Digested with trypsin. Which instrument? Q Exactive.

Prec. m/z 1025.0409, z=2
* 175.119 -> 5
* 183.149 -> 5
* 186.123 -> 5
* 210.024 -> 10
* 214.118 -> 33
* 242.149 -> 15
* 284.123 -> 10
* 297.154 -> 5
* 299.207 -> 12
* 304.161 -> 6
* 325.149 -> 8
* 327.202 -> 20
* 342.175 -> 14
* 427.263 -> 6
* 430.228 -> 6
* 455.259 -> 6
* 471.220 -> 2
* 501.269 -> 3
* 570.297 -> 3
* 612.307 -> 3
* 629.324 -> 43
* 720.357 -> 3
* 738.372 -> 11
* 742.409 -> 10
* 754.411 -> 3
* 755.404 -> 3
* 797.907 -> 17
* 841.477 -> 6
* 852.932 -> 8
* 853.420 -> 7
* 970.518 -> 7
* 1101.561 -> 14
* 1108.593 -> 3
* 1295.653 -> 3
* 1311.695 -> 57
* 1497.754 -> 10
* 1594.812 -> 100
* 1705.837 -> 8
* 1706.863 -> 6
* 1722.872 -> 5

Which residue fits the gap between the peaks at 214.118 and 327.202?
A difference of 113.084 is observed; it matches leucine or isoleucine (L/I), residue mass 113.084.

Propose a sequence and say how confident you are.
GGVIQPGEPIMEVIPVEER (99%)

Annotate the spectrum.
[(1594.812, "y14"), (1311.695, "y11"), (629.324, "y5"), (214.118, "b3"), (327.202, "b4"), (797.907, "y14++"), (242.149, "int(IQ)"), (1101.561, "y9"), (299.207, "a4"), (738.372, "b8"), (284.123, "int(PGE)"), (1497.754, "y13"), (742.409, "y6"), (852.932, "y15-H2O++"), (1705.837, "y15-NH3"), (970.518, "y8"), (853.420, "y15-NH3++"), (841.477, "y7"), (427.263, "a5"), (455.259, "b5"), (304.161, "y2"), (175.119, "y1"), (186.123, "a3"), (1722.872, "y15"), (570.297, "int(PIMEV)")]

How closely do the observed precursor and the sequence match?
Calc. m/z 1025.0379, error +2.9 ppm.